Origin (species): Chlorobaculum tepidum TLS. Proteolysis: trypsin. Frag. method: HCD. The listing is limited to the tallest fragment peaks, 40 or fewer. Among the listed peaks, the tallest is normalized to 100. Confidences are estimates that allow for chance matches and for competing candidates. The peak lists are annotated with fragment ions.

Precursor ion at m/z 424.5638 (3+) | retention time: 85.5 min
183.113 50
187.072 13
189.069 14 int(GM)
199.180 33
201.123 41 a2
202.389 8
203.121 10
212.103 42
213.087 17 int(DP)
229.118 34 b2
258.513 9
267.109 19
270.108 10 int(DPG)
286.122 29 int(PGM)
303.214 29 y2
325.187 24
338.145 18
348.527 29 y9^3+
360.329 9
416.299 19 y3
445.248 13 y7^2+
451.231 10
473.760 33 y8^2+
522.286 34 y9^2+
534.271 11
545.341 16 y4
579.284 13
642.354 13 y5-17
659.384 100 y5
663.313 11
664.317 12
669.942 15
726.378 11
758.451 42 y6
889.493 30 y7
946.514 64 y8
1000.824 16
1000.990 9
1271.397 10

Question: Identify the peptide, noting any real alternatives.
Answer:
  LDPGMVNELKR: 0.99